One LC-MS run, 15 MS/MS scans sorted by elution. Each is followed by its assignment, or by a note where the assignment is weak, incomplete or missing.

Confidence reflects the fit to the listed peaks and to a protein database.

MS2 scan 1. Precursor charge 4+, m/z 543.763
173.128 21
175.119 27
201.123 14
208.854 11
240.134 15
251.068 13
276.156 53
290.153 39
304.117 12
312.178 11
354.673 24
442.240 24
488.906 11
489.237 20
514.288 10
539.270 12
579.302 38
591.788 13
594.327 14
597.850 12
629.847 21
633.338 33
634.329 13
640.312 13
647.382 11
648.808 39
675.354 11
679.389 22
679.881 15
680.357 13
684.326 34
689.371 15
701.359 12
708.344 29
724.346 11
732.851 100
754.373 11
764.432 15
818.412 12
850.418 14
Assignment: DRGLHEPANYYQAYYRR
Match confidence: 90%
Other candidates: -
Matched intensity: 50%
Order not fixed by the main ion series: D1-L4, Y10-R16
Ion assignments:
mz,ion
175.119,y1
290.153,b5++
354.673,b6++
442.240,b4
488.906,y11+++
489.237,y11+++ M+1
579.302,b5
591.788,y8++
640.312,y4-NH3
648.808,y9++
684.326,y10++
708.344,b6
724.346,y11-NH3++
732.851,y11++

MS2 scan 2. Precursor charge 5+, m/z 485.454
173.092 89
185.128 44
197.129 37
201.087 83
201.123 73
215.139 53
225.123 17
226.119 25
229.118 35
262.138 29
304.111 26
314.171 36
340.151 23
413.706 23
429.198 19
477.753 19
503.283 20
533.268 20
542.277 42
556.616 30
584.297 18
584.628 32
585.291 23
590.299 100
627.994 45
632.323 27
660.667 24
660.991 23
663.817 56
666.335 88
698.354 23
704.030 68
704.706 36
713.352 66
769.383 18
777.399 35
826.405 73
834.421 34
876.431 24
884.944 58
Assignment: IAELDITNKVNEEKGHELQDK
Match confidence: 99%
Other candidates: -
Matched intensity: 83%
Order not fixed by the main ion series: I1-A2, N11-E13, L18-Q19, D20-K21
Ion assignments:
mz,ion
173.092,internal-AE-CO
185.128,b2
197.129,internal-IT-H2O
201.087,internal-AE
201.123,internal-LD-CO
215.139,internal-IT
229.118,internal-LD
262.138,y2
314.171,b3
413.706,y7++
429.198,internal-AELD
477.753,y8++
503.283,y4
533.268,y9-H2O++
542.277,b5
556.616,y14+++
590.299,y15+++
627.994,y16+++
632.323,y5
663.817,y11++
666.335,y17+++
704.030,y18+++
713.352,y12++
769.383,y6
777.399,y13++
826.405,y7
834.421,y14++
876.431,y15-NH3++
884.944,y15++

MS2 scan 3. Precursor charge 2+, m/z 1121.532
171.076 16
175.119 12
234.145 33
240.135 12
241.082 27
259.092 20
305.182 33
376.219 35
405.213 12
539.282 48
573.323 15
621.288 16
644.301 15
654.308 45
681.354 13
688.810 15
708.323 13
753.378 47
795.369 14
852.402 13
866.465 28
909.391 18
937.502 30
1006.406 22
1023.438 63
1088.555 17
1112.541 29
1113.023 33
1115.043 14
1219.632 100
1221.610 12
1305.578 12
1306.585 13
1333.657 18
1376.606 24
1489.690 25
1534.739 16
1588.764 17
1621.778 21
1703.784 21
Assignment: KFESESSNNPGQAIVDYAASK
Match confidence: 99%
Other candidates: -
Matched intensity: 79%
Order not fixed by the main ion series: K1-E3, S4-E5, S7-N8, P10-Q12, S20-K21
Ion assignments:
mz,ion
234.145,y2
305.182,y3
376.219,y4
405.213,b3
539.282,y5
621.288,b5
654.308,y6
688.810,b13++
708.323,b6
753.378,y7
852.402,b16++
866.465,y8
909.391,b8
937.502,y9
1006.406,b9-NH3
1023.438,b9
1112.541,parent-H2O++
1113.023,parent-NH3++
1219.632,y12
1305.578,b12
1306.585,b12 M+1
1376.606,b13
1489.690,b14
1534.739,y15
1588.764,b15
1621.778,y16
1703.784,b16

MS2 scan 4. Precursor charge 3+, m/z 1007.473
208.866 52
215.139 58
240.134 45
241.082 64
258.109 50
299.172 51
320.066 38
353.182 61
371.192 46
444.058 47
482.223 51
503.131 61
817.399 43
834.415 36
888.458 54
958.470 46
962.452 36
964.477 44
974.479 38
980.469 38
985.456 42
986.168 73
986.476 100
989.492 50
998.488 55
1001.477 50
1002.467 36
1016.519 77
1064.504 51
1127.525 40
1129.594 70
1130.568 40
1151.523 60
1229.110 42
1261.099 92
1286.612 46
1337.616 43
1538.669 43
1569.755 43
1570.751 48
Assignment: EIQELQDQLEKQGGSGESGNDELLM[+15.9949]EK
Match confidence: 60%
Other candidates: -
Ion assignments:
mz,ion
215.139,a2
353.182,b3-H2O
371.192,b3
482.223,b4-H2O
962.452,y18++
998.488,b19-H2O++
1001.477,parent-H2O+++
1064.504,y9
1151.523,y10
1261.099,y23++
1337.616,y12
1538.669,y15

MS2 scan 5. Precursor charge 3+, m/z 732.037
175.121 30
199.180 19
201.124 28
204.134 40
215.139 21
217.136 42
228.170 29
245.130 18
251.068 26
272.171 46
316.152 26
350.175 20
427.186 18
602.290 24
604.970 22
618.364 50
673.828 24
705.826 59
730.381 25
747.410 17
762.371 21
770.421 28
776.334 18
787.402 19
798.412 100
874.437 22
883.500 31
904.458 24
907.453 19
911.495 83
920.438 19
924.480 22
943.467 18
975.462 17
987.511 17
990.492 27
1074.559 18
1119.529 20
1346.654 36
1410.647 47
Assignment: VKQTVDIPFDFKM[+15.9949]NNEPR
Match confidence: 90%
Other candidates: -
Matched intensity: 30%
Order not fixed by the main ion series: V1-K2, Q3-D6, P8-K12, M13-E16
Ion assignments:
mz,ion
175.121,y1
228.170,b2
272.171,y2
316.152,internal-TVD
673.828,y11-CH4SO++
705.826,y11++
762.371,y12++
776.334,y6
975.462,y16-NH3++
1346.654,y11-CH4SO
1410.647,y11
Probably co-isolated: ATRGDTPVIYENEEPFAVGK/3 at m/z 731.70, with y2 204.134, b6 602.290, y6 618.364, b8 798.412, b9 911.495, y9 990.492, b10 1074.559, y10 1119.529

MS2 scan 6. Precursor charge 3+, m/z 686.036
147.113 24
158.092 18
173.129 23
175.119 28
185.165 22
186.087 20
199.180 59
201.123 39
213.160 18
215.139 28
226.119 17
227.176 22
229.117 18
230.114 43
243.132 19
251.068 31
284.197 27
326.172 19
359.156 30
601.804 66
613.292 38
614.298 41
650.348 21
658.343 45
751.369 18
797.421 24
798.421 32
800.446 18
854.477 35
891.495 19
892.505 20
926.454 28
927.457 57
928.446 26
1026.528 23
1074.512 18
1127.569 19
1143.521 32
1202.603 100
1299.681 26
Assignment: TQEVIAVLPGEEGTRISEK
Match confidence: 90%
Other candidates: -
Matched intensity: 28%
Order not fixed by the main ion series: T1-Q2, V4-V7, P9-E18
Ion assignments:
mz,ion
147.113,y1
230.114,b2
284.197,internal-VIA
359.156,b3
601.804,y11++
658.343,y12++
1202.603,y11

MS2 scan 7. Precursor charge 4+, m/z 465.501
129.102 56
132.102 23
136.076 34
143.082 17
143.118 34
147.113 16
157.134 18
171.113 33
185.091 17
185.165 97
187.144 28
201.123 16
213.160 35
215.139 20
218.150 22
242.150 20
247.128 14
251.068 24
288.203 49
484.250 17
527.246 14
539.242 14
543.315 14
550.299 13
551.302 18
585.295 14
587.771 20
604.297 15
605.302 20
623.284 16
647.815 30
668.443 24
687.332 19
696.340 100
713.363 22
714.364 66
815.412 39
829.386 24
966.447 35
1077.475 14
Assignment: IVAALPSIQHCLEHEAK
Match confidence: 90%
Other candidates: -
Ion assignments:
mz,ion
129.102,y1-H2O
143.082,internal-AA
143.118,internal-VA-CO
147.113,y1
171.113,internal-VA
185.091,internal-PS
185.165,a2
201.123,y2-NH3
213.160,b2
218.150,y2
242.150,internal-IQ
484.250,y4
539.242,y9-NH3++
604.297,y10++
647.815,y11++
687.332,y12-H2O++
696.340,y12++
815.412,y15-NH3++
829.386,y7
966.447,y8
1077.475,y9-NH3

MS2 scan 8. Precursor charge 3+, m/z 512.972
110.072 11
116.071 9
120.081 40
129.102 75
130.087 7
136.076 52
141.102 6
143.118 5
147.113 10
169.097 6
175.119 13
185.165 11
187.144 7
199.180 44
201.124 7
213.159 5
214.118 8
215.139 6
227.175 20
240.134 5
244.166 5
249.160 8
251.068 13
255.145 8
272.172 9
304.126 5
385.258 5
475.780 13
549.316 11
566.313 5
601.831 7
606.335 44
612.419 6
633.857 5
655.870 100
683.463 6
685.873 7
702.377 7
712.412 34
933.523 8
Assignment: LLVNFPNRTPLPR
Match confidence: 99%
Other candidates: -
Matched intensity: 57%
Order not fixed by the main ion series: P6-P10
Ion assignments:
mz,ion
120.081,imm. F
175.119,y1
185.165,internal-LV-CO
199.180,a2
213.159,internal-LV
214.118,internal-VN
227.175,b2
255.145,y2-NH3
272.172,y2
385.258,y3
475.780,y8++
549.316,y9++
606.335,y10++
655.870,y11++
712.412,y12++
933.523,y8-NH3

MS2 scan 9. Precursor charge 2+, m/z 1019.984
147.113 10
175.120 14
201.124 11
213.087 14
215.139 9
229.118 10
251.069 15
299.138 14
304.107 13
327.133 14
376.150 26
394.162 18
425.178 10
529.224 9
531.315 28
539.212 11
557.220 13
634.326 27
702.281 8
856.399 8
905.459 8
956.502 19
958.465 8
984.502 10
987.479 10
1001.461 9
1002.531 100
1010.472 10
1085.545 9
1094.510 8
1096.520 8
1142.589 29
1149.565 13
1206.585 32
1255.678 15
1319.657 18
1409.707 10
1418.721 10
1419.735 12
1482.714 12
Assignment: ETYYYLGM[+15.9949]PGTICPTSVK
Match confidence: 90%
Other candidates: -
Ion assignments:
mz,ion
147.113,y1
213.087,b2-H2O
215.139,internal-TI
299.138,internal-YY-CO
327.133,internal-YY
376.150,b3-H2O
394.162,b3
531.315,y5
539.212,b4-H2O
557.220,b4
634.326,y6
702.281,b5-H2O
905.459,y9
984.502,y10-H2O
1002.531,y10
1142.589,y12-CH4SO
1149.565,y11
1206.585,y12
1255.678,y13-CH4SO
1319.657,y13
1482.714,y14

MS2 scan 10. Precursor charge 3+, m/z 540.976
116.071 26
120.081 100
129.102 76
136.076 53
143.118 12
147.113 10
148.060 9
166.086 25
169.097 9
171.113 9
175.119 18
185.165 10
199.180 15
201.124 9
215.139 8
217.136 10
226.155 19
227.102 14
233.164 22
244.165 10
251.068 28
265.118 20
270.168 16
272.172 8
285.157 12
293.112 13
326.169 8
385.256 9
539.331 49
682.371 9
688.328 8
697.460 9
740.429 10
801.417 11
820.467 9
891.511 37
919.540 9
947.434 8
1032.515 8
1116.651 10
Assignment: YEIVPKPFYVPLR
Match confidence: 90%
Other candidates: -
Matched intensity: 34%
Order not fixed by the main ion series: Y1-E2, I3-V4, P5-K6, P7-V10, P11-L12
Ion assignments:
mz,ion
120.081,imm. F
136.076,imm. Y
175.119,y1
265.118,a2
293.112,b2
385.256,y3
891.511,y7
1116.651,y9

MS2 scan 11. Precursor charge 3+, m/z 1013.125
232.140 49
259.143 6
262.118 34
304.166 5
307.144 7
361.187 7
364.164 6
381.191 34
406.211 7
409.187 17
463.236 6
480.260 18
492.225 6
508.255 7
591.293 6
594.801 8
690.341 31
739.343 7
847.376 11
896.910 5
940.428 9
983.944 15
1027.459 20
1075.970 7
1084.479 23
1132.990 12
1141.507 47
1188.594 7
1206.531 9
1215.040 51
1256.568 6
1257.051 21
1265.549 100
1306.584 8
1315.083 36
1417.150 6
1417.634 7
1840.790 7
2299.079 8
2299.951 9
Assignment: GFGFVTFNNSSSVSEACDRLNDTELDGR
Match confidence: 90%
Other candidates: -
Ion assignments:
mz,ion
232.140,y2
262.118,b3
304.166,internal-GFV
381.191,a4
409.187,b4
480.260,a5
508.255,b5
591.293,b6-H2O
594.801,y10++
690.341,y6
739.343,y13++
847.376,y15++
896.910,y16++
940.428,y17++
983.944,y18++
1027.459,y19++
1075.970,y20-NH3++
1084.479,y20++
1132.990,y21-NH3++
1141.507,y21++
1188.594,y10
1206.531,y22-NH3++
1215.040,y22++
1257.051,y23-NH3++
1265.549,y23++
1306.584,y24-NH3++
1315.083,y24++
1417.150,y26++

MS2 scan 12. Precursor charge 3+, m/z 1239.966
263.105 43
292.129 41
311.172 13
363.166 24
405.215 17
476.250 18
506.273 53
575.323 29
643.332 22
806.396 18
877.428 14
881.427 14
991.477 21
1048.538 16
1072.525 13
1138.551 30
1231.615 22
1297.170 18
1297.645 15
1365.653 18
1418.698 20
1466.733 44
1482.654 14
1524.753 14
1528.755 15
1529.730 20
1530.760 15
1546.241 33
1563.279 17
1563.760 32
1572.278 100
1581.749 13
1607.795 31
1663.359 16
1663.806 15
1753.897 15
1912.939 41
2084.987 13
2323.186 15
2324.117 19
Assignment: VLYQAPNPGSVGVIHTTAPSSLYNLFNAYHPAYR
Match confidence: 90%
Other candidates: -
Matched intensity: 62%
Order not fixed by the main ion series: V1-Q4, P6-N7, P8-T16, T17-A18, P19-L22, N24-L25, P31-R34
Ion assignments:
mz,ion
292.129,internal-YQ
363.166,internal-YQA
405.215,internal-LYQ
476.250,internal-LYQA
506.273,y4
575.323,b5
643.332,y5
806.396,y6
877.428,y7
991.477,y8
1138.551,y9
1365.653,y11
1466.733,y27++
1528.755,y12
1563.279,y29-H2O++
1563.760,y29-NH3++
1572.278,y29++
1607.795,y30++
1912.939,y16
2084.987,y18

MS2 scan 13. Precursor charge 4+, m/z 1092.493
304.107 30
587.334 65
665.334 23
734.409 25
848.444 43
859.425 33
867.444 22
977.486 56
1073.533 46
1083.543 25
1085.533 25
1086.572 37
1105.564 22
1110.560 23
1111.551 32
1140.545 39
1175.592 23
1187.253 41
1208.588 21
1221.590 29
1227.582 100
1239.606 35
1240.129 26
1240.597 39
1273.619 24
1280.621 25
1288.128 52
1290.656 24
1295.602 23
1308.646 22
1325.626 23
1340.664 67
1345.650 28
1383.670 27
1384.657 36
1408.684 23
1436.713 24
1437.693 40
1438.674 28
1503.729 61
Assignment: NCDCNGVCNDLNEERLPPYLQDETKYLSYENFPVLCR
Match confidence: 90%
Other candidates: -
Ion assignments:
mz,ion
587.334,y5
734.409,y6
848.444,y7
977.486,y8
1110.560,y27+++
1140.545,y9
1227.582,y10
1239.606,y20++
1288.128,y21++
1340.664,y11
1503.729,y12

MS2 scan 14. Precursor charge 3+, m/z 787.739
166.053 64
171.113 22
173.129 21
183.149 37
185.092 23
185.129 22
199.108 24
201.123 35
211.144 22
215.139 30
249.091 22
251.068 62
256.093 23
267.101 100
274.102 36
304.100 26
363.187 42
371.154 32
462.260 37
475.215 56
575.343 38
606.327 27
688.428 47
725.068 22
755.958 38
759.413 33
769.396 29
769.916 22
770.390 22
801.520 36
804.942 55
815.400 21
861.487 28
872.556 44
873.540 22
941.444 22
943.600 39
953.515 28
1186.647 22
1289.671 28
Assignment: DGTITAANASGICDGAAALILVSEK
Match confidence: 90%
Other candidates: -
Ion assignments:
mz,ion
256.093,b3-H2O
274.102,b3
363.187,y3
462.260,y4
575.343,y5
688.428,y6
801.520,y7
815.400,b9
872.556,y8
941.444,b11-H2O
943.600,y9
1186.647,y12
1289.671,y13

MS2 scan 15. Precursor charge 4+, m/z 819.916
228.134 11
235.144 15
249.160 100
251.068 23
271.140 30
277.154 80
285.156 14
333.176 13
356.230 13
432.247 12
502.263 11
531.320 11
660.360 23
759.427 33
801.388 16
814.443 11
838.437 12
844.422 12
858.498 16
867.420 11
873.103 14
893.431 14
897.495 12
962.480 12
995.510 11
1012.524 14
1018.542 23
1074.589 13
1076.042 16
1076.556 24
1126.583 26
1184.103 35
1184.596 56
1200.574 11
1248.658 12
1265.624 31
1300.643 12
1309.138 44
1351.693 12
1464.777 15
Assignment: IYVGNLSYDTDNESLKICFDKVVEVVDAK
Match confidence: 90%
Other candidates: -
Ion assignments:
mz,ion
228.134,internal-NL
249.160,a2
271.140,internal-VGN
277.154,b2
285.156,internal-GNL
333.176,y3
432.247,y4
531.320,y5
660.360,b6
759.427,y7
858.498,y8
873.103,b23+++
893.431,b8-NH3
1018.542,y18++
1076.042,y19++
1126.583,y20++
1184.103,y21++
1184.596,y21++ M+1
1265.624,y22++
1300.643,b23-NH3++
1309.138,b23++
1351.693,y12
1464.777,y13

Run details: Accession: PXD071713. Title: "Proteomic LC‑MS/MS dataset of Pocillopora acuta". The sample derives from Pocillopora acuta. The sample: material: whole larvae (pool of 10); time: planula larva. Digestion: trypsin. Acquisition details: instrument Q Exactive HF, fragmentation HCD.